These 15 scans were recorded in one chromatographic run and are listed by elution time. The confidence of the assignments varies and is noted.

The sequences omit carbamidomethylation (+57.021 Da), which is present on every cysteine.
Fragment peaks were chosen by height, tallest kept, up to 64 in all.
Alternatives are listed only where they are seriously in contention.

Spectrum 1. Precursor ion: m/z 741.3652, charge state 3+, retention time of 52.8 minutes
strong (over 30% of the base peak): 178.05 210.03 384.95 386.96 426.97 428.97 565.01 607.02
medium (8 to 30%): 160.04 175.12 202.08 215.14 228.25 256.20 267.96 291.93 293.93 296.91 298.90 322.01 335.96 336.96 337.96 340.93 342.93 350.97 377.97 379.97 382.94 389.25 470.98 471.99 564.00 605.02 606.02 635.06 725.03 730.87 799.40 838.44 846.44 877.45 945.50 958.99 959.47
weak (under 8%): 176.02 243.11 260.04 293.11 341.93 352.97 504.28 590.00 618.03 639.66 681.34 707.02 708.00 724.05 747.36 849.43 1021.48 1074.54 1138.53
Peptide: GGQQYEVQGTVEVVDQDGGKK with an M+1 precursor
Confidence in the match: fairly high, 90%
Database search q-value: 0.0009
Ion assignments: b3 = 243.11 | y4 = 389.25 | y5 = 504.28 | y7 = 747.36 | y8 = 846.44 | y9 = 945.50 | y10 = 1074.54

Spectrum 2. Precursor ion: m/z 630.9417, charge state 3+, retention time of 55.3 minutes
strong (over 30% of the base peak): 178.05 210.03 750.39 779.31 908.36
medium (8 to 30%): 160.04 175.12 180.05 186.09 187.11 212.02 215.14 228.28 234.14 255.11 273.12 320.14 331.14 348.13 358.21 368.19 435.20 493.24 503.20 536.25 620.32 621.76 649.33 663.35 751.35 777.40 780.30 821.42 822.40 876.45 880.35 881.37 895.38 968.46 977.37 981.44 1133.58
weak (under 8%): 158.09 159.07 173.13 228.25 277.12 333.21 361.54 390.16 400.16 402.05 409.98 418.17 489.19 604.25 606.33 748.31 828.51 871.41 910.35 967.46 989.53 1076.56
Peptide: CRADEFECASGLCVSK with an M+2 precursor
Confidence in the match: high, 99%
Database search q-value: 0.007
Ion assignments: b2++ = 159.07 | y2 = 234.14 | internal GLC = 331.14 | y3 = 333.21 | b6++ = 390.16 | internal SGLC = 418.17 | y4 = 493.24 | b4 = 503.20 | y5 = 606.33 | y6 = 663.35 | y7 = 750.39 | b6 = 779.31 | y8 = 821.42 | b7 = 908.36 | y9 = 981.44

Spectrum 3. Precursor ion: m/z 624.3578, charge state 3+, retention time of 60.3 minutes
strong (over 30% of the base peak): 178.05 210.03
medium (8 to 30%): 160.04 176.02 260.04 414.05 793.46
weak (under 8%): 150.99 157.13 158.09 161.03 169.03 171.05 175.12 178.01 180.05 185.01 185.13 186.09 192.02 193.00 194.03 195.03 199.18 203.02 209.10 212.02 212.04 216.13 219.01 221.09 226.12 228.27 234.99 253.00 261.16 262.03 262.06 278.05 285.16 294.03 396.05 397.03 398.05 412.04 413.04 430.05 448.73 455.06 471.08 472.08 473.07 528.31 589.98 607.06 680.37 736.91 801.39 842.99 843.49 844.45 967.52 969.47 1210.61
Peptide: NAVLLSVDHKPAPPGIGGK with an M+1 precursor
Confidence in the match: fairly high, 85%
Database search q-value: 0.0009
Ion assignments: a2 = 158.09 | b2 = 186.09 | y5++ = 216.13 | y3 = 261.16 | b3 = 285.16 | y6 = 528.31 | y14++ = 680.37 | y15++ = 736.91 | y9 = 793.46 | y17++ = 842.99 | y17++ isotope = 843.49

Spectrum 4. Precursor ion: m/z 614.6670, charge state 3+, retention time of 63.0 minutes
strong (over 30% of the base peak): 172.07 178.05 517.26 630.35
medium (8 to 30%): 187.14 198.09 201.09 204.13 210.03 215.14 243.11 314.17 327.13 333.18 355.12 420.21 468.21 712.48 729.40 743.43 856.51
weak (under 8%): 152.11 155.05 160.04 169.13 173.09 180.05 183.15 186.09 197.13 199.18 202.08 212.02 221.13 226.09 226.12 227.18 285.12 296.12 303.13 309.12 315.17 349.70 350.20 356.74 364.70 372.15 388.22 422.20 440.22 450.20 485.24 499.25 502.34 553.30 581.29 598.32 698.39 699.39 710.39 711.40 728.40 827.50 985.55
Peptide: VPQPAEGATYDPLLNKK with an M+1 precursor
Confidence in the match: low, 60%
Ion assignments: a2 = 169.13 | b2 = 197.13 | y6++ = 356.74 | y4 = 502.34 | y13++ = 710.39 | y6 = 712.48 | y7 = 827.50

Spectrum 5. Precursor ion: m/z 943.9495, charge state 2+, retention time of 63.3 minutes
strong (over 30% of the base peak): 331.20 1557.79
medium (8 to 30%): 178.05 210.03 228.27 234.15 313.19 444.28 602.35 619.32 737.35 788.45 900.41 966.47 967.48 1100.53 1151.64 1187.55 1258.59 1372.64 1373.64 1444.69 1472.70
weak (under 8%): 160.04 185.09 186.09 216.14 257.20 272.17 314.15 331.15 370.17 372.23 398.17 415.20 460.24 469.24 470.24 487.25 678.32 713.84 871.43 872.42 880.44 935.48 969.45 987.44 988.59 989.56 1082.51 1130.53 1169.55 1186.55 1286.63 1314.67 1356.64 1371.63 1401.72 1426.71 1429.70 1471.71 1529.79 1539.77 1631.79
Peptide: TGANAVNAGYPSYPSYPR with an M+2 precursor
Confidence in the match: very low, 35%
Could also be: TGANAVN(deam)AGYPSYPSYPR with an M+1 precursor (very low, 30%)
Ion assignments under the best match: y2 = 272.17 | b5-NH3 = 398.17 | b5 = 415.20 | y5 = 619.32 | y8 = 966.47 | y8 isotope = 967.48 | y10 = 1186.55 | y10 isotope = 1187.55 | y12 = 1371.63 | y12 isotope = 1372.64 | y12 2nd isotope = 1373.64

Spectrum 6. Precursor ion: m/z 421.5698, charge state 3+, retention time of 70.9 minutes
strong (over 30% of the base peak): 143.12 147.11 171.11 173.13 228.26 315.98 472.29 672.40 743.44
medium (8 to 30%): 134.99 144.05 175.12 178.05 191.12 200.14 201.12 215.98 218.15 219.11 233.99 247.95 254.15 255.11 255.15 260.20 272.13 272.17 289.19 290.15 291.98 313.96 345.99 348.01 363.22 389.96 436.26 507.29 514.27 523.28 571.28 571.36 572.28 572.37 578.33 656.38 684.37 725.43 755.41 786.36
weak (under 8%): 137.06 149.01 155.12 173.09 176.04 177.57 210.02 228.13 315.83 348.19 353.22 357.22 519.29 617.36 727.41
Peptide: DRIEGLAAFAAK with an M+1 precursor
Confidence in the match: high, 99%
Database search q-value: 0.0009
Ion assignments: y1 = 147.11 | y2-H2O = 200.14 | y2-NH3 = 201.12 | y2 = 218.15 | y5++ = 254.15 | b2-NH3 = 255.11 | b2 = 272.13 | y3 = 289.19 | internal AAF = 290.15 | y4 = 436.26 | y5 = 507.29 | b4 = 514.27 | b5 = 571.28 | y6 = 578.33 | a6 = 656.38 | b6 = 684.37 | b7 = 755.41

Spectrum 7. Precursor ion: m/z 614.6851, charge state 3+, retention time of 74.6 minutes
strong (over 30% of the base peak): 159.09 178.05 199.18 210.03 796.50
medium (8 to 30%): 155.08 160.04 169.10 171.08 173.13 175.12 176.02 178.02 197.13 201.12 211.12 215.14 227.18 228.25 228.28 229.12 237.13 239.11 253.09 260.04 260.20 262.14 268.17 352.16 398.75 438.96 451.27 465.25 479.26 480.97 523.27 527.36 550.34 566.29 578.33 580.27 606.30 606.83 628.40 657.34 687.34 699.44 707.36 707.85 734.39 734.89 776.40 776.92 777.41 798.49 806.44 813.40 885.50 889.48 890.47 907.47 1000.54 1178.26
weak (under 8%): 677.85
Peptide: LLDHVIDTHPATPGILK with an M+2 precursor
Confidence in the match: high, 99%
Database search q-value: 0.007
Ion assignments: a2 = 199.18 | b2 = 227.18 | y2 = 260.20 | internal PGI = 268.17 | internal DHV = 352.16 | y8++ = 398.75 | a4 = 451.27 | internal LDHV = 465.25 | b4 = 479.26 | y5 = 527.36 | a5 = 550.34 | b5 = 578.33 | b11++ = 606.83 | y6 = 628.40 | b12++ = 657.34 | y7 = 699.44 | b14++ = 734.39 | b14++ isotope = 734.89 | y8 = 796.50 | b7 = 806.44 | b8-H2O = 889.48

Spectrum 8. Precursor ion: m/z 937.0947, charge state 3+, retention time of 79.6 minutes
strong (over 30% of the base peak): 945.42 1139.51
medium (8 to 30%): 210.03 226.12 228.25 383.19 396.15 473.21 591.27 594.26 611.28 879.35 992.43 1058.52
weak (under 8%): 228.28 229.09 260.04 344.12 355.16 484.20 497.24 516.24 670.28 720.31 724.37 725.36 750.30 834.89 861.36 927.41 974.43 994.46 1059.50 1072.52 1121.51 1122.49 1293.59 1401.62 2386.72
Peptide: EEHPQEEIFPGIDNNIPQEGEEEK with an M+2 precursor
Confidence in the match: fairly high, 90%
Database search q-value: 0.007
Ion assignments: internal PQ = 226.12 | internal DNN = 344.12 | internal PQE = 355.16 | internal PGID = 383.19 | b3 = 396.15 | y8++ = 473.21 | internal PQEE = 484.20 | internal PGIDN = 497.24 | y5 = 591.27 | internal PGIDNN = 611.28 | y6 = 720.31 | b6 = 750.30 | y15++ = 834.89 | b7 = 879.35 | y8-H2O = 927.41 | y8 = 945.42 | b8-H2O = 974.43 | b8 = 992.43 | y9 = 1058.52 | b9-H2O = 1121.51 | b9-NH3 = 1122.49 | b9 = 1139.51 | b11 = 1293.59 | y12 = 1401.62

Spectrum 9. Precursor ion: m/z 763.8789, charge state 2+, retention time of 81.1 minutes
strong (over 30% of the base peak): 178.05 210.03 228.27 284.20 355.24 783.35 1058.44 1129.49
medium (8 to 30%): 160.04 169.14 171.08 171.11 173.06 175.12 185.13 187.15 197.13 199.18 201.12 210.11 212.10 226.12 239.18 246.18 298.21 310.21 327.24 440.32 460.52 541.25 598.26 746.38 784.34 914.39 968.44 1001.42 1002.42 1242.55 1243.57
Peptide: LGILAGSMGQGCSFK with an M+1 precursor
Confidence in the match: high, 99%
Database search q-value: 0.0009
Ion assignments: b2 = 171.11 | internal LA = 185.13 | b3 = 284.20 | internal ILA = 298.21 | internal GILA = 355.24 | y4 = 541.25 | y5 = 598.26 | y7 = 783.35 | y8 = 914.39 | y9 = 1001.42 | y10 = 1058.44 | y11 = 1129.49 | y12 = 1242.55

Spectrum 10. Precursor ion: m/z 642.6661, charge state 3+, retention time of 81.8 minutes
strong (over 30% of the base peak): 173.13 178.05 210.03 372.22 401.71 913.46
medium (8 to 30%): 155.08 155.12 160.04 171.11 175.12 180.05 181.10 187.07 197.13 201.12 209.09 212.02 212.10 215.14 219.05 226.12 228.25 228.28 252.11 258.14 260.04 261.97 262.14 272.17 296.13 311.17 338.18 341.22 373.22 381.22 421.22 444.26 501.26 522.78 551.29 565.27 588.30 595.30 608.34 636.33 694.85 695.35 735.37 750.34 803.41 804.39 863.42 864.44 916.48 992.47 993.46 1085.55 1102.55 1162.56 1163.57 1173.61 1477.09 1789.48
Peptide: QPSLSIHGIEGAFSEPGAK with an M+1 precursor
Confidence in the match: fairly high, 90%
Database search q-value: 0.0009
Ion assignments: y2-NH3 = 201.12 | b2-NH3 = 209.09 | b2 = 226.12 | y3-NH3 = 258.14 | b3-NH3 = 296.13 | internal SIH = 338.18 | y4 = 372.22 | b8-H2O++ = 401.71 | y5 = 501.26 | b10-H2O++ = 522.78 | b11-H2O++ = 551.29 | y6 = 588.30 | b6-H2O = 608.34 | precursor-H2O+++ = 636.33 | y7 = 735.37 | b8-NH3 = 803.41 | y9 = 863.42 | b9-NH3 = 916.48 | y10 = 992.47 | y10 isotope = 993.46 | b11-NH3 = 1102.55 | y12 = 1162.56 | y12 isotope = 1163.57 | b12-NH3 = 1173.61

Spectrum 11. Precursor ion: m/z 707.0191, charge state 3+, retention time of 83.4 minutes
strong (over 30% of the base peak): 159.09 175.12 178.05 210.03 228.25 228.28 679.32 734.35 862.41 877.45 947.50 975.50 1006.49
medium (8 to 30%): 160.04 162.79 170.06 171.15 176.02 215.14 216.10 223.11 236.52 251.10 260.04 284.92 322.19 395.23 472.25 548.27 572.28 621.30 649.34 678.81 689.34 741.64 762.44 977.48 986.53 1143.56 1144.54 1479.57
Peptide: IRSDFDQLHEDIQQAFR with an M+1 precursor
Confidence in the match: high, 99%
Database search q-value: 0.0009
Ion assignments: y1 = 175.12 | y2 = 322.19 | b4 = 472.25 | b9-NH3++ = 548.27 | y9++ = 572.28 | b10++ = 621.30 | y5 = 649.34 | b11++ = 678.81 | b6 = 734.35 | y6 = 762.44 | b7 = 862.41 | y7 = 877.45 | a8 = 947.50 | b8 = 975.50 | y8 = 1006.49 | y9 = 1143.56

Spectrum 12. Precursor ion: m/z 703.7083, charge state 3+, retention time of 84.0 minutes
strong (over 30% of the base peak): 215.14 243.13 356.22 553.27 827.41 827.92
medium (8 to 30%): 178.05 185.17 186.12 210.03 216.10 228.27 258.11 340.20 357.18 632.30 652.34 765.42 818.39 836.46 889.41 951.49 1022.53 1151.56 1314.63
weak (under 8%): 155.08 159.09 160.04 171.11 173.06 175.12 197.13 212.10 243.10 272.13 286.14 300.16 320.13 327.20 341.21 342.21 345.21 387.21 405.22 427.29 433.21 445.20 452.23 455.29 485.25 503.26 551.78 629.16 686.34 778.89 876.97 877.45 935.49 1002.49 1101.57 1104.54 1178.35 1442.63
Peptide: LELVPGGKYEADALVTYNR with an M+1 precursor
Confidence in the match: high, 99%
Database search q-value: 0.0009
Ion assignments: internal PG = 155.08 | y1 = 175.12 | internal GK = 186.12 | internal VP = 197.13 | internal PGG = 212.10 | a2 = 215.14 | b2 = 243.13 | internal ADA = 258.11 | y2-NH3 = 272.13 | internal DAL = 300.16 | internal PGGK = 340.20 | internal ELV = 342.21 | b3 = 356.22 | a4 = 427.29 | y3 = 452.23 | b4 = 455.29 | y9-NH3++ = 503.26 | y4 = 553.27 | internal PGGKYE = 632.30 | y5 = 652.34 | y6 = 765.42 | y14++ = 778.89 | y15++ = 827.41 | y15++ isotope = 827.92 | y7 = 836.46 | y8 = 951.49 | y9 = 1022.53 | y10 = 1151.56 | y11 = 1314.63

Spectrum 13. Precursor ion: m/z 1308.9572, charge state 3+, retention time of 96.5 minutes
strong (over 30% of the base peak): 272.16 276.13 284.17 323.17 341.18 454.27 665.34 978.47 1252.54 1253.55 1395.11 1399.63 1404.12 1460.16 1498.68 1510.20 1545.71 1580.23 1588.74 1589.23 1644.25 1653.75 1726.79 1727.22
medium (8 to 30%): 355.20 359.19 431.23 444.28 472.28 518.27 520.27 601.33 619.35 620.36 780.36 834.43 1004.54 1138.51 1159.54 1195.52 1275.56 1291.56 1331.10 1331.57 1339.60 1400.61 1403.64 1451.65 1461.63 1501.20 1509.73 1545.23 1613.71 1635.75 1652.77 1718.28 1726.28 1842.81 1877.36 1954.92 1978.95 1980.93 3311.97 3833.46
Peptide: AVTSLFQSAVIQESGSTTHHEVDVFGGCPTDFSFHK with an M+2 precursor
Confidence in the match: medium, 80%
Could also be: AVTSLFQSAVIQ(deam)ESGSTTHHEVDVFGGCPTDFSFHK with an M+1 precursor (very low, 20%)
Ion assignments under the best match: b3 = 272.16 | internal FQ = 276.13 | y2 = 284.17 | b4-H2O = 341.18 | b4 = 359.19 | y3 = 431.23 | a5 = 444.28 | b5-H2O = 454.27 | b5 = 472.28 | y4 = 518.27 | b6-H2O = 601.33 | b6 = 619.35 | y5 = 665.34 | y6 = 780.36 | b8 = 834.43 | y8 = 978.47 | b10 = 1004.54 | y9 = 1138.51 | y10 = 1195.52 | y11 = 1252.54 | y11 isotope = 1253.55 | y24++ = 1339.60 | y25-NH3++ = 1395.11 | y12 = 1399.63 | y26-NH3++ = 1451.65 | y26++ = 1460.16 | y13 = 1498.68 | y27-NH3++ = 1501.20 | y28++ = 1545.23 | y29-NH3++ = 1580.23 | y29++ = 1588.74 | y29++ isotope = 1589.23 | y14 = 1613.71 | y30-NH3++ = 1644.25 | y30++ = 1652.77 | y31++ = 1726.28 | y31++ isotope = 1726.79

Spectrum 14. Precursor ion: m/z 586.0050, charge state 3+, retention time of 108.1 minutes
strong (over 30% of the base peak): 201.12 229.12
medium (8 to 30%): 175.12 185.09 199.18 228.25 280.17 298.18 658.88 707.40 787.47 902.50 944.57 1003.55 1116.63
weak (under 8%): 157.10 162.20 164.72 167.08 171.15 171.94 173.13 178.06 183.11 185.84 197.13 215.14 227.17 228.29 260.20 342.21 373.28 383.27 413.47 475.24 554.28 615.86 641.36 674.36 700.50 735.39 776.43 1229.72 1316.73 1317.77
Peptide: DLIPSLITDLREELK with an M+1 precursor
Confidence in the match: high, 99%
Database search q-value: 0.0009
Ion assignments: internal PS-CO = 157.10 | internal PS-H2O = 167.08 | internal PS = 185.09 | internal IT-H2O = 197.13 | internal LI-CO = 199.18 | a2 = 201.12 | internal IT = 215.14 | internal LI = 227.17 | b2 = 229.12 | y2 = 260.20 | internal IPS-H2O = 280.17 | internal IPS = 298.18 | b3 = 342.21 | y11++ = 658.88 | y12++ = 707.40 | y6 = 787.47 | y7 = 902.50 | y8 = 1003.55 | y9 = 1116.63 | y10 = 1229.72 | y11 = 1316.73

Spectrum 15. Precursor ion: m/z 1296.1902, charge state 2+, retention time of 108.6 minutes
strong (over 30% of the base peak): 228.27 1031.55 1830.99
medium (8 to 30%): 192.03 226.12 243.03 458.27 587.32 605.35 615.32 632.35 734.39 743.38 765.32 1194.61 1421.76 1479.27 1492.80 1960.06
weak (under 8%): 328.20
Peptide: LYNAGLQPQIANLYPTVEFPVSR with an M+1 precursor
Confidence in the match: fairly high, 90%
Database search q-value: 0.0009
Ion assignments: internal QP = 226.12 | y4 = 458.27 | y5 = 605.35 | b6-NH3 = 615.32 | b6 = 632.35 | y6 = 734.39 | b7-NH3 = 743.38 | y9 = 1031.55 | y10 = 1194.61 | y12 = 1421.76 | y13 = 1492.80 | y16 = 1830.99

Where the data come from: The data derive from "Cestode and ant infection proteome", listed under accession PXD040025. The sample was sourced from Temnothorax nylanderi. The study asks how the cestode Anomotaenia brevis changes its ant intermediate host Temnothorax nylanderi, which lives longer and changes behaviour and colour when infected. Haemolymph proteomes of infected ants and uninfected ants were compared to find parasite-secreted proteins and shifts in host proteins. Protein cleavage by trypsin. The measurements used Q Exactive HF as the mass spectrometer and HCD for fragmentation.